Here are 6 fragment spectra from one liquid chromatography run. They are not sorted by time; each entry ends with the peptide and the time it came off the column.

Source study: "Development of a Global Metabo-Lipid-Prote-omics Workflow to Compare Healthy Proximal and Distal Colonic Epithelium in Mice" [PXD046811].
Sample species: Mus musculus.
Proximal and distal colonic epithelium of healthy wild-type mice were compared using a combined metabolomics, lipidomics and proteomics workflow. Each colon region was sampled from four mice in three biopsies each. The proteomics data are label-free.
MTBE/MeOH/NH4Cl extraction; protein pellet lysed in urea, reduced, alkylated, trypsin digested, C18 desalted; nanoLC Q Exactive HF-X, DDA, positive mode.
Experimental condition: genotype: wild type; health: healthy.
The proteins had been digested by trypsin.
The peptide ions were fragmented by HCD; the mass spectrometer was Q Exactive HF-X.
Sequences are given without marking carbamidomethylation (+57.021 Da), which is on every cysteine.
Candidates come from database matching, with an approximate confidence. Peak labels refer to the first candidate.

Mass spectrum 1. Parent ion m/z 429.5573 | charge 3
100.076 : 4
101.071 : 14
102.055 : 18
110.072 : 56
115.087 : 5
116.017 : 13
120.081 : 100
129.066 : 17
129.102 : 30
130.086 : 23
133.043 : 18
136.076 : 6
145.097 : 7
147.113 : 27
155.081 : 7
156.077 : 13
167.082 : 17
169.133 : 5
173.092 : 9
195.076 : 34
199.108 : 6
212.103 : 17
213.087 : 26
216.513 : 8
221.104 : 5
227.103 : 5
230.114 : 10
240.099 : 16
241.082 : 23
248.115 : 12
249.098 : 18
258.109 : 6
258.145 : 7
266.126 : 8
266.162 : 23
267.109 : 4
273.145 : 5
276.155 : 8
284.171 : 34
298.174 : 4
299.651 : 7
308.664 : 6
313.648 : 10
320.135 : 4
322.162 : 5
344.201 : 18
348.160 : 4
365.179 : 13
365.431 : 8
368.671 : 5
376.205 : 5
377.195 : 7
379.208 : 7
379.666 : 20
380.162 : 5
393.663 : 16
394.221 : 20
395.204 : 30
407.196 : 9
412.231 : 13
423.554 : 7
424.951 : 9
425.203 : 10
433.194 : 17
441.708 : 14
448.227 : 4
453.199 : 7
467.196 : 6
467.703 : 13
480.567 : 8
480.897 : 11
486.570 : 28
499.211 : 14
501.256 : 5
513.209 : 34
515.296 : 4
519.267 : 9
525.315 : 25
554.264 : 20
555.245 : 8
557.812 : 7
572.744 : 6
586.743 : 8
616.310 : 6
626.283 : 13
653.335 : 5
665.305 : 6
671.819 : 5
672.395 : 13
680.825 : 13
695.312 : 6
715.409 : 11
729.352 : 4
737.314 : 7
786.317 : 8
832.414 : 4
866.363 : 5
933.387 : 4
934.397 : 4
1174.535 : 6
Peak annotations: y1 (147.113), y2 (276.155), y3 (407.196), y4 (554.264), y5 (653.335), y1-18 (129.102), y1-17 (130.086), y2-18 (258.145), b3-18 (320.135), b4-18 (448.227), b5-18 (519.267), b6-18^2 (308.664), a1 (102.055), a2 (173.092), parent-18^3 (423.554), immonium H (110.072), immonium F (120.081)
Candidates: {"EAHKAPVFMEK": 0.95}
RT: 36.6 min

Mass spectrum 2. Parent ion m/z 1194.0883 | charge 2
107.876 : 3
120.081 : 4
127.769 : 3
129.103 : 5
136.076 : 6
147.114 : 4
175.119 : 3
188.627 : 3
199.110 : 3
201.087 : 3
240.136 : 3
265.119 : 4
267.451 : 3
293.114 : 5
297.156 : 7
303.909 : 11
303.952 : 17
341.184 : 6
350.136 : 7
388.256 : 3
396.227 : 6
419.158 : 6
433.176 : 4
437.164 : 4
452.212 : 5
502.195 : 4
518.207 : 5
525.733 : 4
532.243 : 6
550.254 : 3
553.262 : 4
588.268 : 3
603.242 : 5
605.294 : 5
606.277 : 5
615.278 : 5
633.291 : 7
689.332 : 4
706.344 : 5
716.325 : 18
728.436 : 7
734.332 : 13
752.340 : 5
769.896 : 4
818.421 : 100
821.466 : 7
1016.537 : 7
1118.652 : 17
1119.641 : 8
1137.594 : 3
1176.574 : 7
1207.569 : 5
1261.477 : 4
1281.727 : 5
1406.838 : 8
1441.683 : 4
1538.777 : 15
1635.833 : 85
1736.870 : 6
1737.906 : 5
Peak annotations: y1 (175.119), y6 (821.466), y9 (1118.652), y12 (1538.777), y12^2 (769.896), y13 (1635.833), y13^2 (818.421), y14 (1736.870), b2 (293.114), b3 (350.136), b4 (437.164), b5 (550.254), b7 (752.340), b4-18 (419.158), b5-18 (532.243), b6-18 (633.291), b7-18 (734.332), a2 (265.119), internal-TP (199.110), internal-PPCY (518.207), immonium F (120.081), immonium Y (136.076)
Candidates: {"YEGSLTTPPCYPTVLWTVFR": 0.98}
RT: 118.5 min

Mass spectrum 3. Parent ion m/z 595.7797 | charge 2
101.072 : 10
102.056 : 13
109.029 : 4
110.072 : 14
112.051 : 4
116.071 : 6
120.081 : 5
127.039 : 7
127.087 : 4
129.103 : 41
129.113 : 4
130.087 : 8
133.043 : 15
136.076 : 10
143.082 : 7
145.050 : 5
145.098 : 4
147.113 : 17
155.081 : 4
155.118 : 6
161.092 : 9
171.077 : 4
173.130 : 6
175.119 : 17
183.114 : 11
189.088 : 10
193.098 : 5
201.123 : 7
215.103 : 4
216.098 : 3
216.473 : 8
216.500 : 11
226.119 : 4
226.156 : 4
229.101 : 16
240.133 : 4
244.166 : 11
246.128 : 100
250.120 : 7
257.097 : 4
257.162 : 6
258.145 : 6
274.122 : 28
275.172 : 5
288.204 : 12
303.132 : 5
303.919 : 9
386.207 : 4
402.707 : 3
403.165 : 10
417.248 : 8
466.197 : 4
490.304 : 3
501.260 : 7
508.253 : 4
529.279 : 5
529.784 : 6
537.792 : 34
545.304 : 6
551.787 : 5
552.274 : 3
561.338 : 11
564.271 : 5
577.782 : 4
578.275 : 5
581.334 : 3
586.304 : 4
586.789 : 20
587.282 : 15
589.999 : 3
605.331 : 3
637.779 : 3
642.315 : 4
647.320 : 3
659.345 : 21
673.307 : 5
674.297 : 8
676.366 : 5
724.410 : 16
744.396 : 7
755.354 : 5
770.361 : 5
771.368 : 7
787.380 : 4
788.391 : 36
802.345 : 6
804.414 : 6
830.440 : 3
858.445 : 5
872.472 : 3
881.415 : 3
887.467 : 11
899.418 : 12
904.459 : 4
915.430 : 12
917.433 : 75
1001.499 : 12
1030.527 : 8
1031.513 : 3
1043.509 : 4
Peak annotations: y1 (175.119), y2 (288.204), y3 (417.248), y4 (545.304), y5 (659.345), y6 (788.391), y7 (917.433), y8 (1030.527), b2 (274.122), b3 (403.165), y5-17 (642.315), y6-17 (771.368), y7-18 (899.418), a1 (133.043), a2 (246.128), immonium Q (101.072), immonium E (102.056), immonium R (129.113)
Candidates: {"CLEENQELR": 0.99}
RT: 40.6 min

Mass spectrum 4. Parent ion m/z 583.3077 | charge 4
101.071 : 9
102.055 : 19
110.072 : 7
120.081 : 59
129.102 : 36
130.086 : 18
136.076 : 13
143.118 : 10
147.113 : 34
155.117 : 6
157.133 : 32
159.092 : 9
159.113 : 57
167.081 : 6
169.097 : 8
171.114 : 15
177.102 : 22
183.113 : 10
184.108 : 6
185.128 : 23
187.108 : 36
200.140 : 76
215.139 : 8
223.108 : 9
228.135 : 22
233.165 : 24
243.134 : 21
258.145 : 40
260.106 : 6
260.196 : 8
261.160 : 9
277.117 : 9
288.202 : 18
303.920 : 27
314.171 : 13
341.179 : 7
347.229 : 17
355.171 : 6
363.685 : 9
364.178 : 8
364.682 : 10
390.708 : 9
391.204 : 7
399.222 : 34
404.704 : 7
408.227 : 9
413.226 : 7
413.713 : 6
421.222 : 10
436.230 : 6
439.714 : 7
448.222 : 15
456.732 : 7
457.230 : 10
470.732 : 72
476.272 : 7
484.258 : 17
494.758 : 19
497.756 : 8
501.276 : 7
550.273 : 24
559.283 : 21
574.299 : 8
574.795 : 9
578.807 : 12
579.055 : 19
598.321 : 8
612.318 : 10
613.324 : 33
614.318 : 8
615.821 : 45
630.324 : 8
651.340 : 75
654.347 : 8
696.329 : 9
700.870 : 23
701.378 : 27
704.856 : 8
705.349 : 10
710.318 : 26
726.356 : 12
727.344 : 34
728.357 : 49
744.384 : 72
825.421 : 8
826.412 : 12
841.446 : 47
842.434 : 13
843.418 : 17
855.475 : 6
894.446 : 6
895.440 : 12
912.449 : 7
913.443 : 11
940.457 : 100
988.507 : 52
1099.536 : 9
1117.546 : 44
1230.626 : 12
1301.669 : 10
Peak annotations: y1 (147.113), y2 (260.196), y3 (347.229), y4 (476.272), y5 (613.324), y6 (728.357), y6^2 (364.682), y7 (841.446), y7^2 (421.222), y8 (988.507), y8^2 (494.758), y9 (1117.546), y9^2 (559.283), y10 (1230.626), y10^2 (615.821), y11 (1301.669), y11^2 (651.340), y12^2 (700.870), b2 (260.106), b4 (501.276), b5 (630.324), b6 (744.384), y1-18 (129.102), y1-17 (130.086), y9-18 (1099.536), y9-18^2 (550.273), y15-17^2 (842.434), b4-17 (484.258), b5-18 (612.318), b6-18 (726.356), b6-17 (727.344), b6-18^2 (363.685), b6-17^2 (364.178), b7-18 (825.421), b7-17 (826.412), b7-18^2 (413.226), b7-17^2 (413.713), b8-18 (912.449), b8-17 (913.443), b8-18^2 (456.732), b8-17^2 (457.230), b11-18^2 (598.321), a1 (101.071), parent-18^4 (578.807), parent-17^4 (579.055), internal-VA-28 (143.118), internal-AL-28 (157.133), internal-VS-28 (159.113), internal-VS-18 (169.097), internal-VA (171.114), internal-AL (185.128), internal-VS (187.108), internal-LE-28 (215.139), internal-FL-28 (233.165), internal-LE (243.134), internal-SVA (258.145), internal-FL (261.160), internal-EF (277.117), internal-ALE (314.171), immonium E (102.055), immonium H (110.072), immonium F (120.081), y12^2 isotope (701.378)
Candidates: {"QMKLENVSVALEFLDHESIK": 0.99}
RT: 103.1 min

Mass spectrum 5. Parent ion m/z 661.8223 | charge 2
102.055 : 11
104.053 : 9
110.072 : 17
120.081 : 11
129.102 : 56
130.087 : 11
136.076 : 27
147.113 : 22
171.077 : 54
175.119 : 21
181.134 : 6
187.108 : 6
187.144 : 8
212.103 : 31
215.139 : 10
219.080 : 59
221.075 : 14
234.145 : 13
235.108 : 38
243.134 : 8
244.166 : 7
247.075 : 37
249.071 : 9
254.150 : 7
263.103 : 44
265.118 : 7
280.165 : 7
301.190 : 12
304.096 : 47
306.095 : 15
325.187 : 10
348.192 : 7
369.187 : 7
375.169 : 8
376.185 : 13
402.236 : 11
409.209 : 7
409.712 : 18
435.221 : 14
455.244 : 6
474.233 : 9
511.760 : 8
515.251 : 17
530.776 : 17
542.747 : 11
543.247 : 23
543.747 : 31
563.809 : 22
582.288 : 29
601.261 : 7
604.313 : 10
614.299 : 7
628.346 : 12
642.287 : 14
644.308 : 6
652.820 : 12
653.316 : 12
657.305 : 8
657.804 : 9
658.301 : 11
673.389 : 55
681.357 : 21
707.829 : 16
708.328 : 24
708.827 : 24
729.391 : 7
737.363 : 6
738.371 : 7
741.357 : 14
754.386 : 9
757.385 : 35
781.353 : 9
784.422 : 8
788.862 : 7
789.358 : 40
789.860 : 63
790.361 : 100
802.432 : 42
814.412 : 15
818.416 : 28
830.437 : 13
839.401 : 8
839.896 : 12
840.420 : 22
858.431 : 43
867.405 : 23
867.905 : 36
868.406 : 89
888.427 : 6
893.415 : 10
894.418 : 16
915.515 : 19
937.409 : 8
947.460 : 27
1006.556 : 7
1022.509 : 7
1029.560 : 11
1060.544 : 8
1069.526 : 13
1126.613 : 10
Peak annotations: y1 (147.113), y2 (234.145), y3 (348.192), y4 (435.221), y5 (582.288), y6 (681.357), y7 (818.416), y7^2 (409.712), y8 (947.460), y8^2 (474.233), y9 (1060.544), y9^2 (530.776), y10^2 (604.313), b2 (263.103), b3 (376.185), b5 (642.287), b6 (741.357), b7 (888.427), y1-18 (129.102), y1-17 (130.087), a2 (235.108), a5 (614.299), parent-18^2 (652.820), parent-17^2 (653.316), immonium E (102.055), immonium H (110.072), immonium F (120.081)
Candidates: {"DFIEHVFSNSK": 0.99}
Probable second peptide in the scan: GSRVDIETPNLEGTLTGPK, 3+, precursor 662.02. Ions: y2 (244.166), y3 (301.190), y4 (402.236), b6 (628.346), y7 (673.389), b7 (757.385), y8 (802.432), b8 (858.431), y9 (915.515), y10 (1029.560), b10 (1069.526), y11 (1126.613)
RT: 76.9 min

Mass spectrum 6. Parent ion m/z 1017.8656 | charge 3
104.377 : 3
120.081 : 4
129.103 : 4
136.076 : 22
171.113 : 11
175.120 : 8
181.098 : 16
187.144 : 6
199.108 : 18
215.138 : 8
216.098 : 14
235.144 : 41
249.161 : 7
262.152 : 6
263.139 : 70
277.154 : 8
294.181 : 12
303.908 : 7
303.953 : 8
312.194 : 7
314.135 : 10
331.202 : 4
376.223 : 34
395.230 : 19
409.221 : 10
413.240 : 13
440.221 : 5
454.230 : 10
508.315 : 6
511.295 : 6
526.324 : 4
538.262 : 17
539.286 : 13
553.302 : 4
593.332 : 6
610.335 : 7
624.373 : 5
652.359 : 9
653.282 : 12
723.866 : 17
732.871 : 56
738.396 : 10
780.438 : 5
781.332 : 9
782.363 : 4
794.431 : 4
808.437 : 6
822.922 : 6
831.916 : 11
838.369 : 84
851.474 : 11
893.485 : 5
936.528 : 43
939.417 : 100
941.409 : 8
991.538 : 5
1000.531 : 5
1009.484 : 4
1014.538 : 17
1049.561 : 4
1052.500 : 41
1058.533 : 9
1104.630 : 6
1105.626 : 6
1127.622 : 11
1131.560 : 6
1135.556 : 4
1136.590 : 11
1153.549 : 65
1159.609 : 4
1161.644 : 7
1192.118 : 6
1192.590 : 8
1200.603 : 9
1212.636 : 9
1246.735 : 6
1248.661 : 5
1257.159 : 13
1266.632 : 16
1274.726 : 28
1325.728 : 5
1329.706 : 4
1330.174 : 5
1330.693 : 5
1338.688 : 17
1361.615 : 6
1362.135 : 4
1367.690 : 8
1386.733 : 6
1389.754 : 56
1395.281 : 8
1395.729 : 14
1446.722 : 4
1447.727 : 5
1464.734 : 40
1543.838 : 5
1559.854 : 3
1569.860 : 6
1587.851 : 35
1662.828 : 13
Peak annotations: y1 (175.120), y2 (262.152), y3 (409.221), y4 (538.262), y5 (653.282), y7 (838.369), y8 (939.417), y9 (1052.500), y10 (1153.549), y11 (1266.632), y12 (1367.690), y13 (1464.734), y13^2 (732.871), y15 (1662.828), y15^2 (831.916), y20^2 (1058.533), y21^2 (1136.590), y22^2 (1200.603), y23^2 (1257.159), y24^2 (1338.688), b2 (263.139), b3 (376.223), b4 (539.286), b6 (780.438), b7 (936.528), b9 (1104.630), b10 (1161.644), b11 (1274.726), b12 (1389.754), b14 (1587.851), b14^2 (794.431), b16^2 (893.485), b25^2 (1395.729), y13-18 (1446.722), y13-17 (1447.727), y13-18^2 (723.866), y15-18^2 (822.922), y24-17^2 (1330.174), b14-18 (1569.860), b18-18^2 (991.538), b21-17^2 (1127.622), b23-18^2 (1248.661), b25-18^2 (1386.733), a2 (235.144), a4 (511.295), a11 (1246.735), a14 (1559.854), internal-GI (171.113), internal-PT-18 (181.098), internal-TL-28 (187.144), internal-PT (199.108), internal-TL (215.138), internal-YI-28 (249.161), internal-YI (277.154), internal-PTL-18 (294.181), internal-PTL (312.194), internal-DPT (314.135), internal-TPTL (413.240), internal-YIY (440.221), internal-PAGID (454.230), internal-PTLTL (526.324), internal-YIYL (553.302), immonium F (120.081), immonium Y (136.076), b9 isotope (1105.626)
Candidates: {"VYIYLQRPAGIDPTPTLTLTGQDEFSR": 0.99}
RT: 98.9 min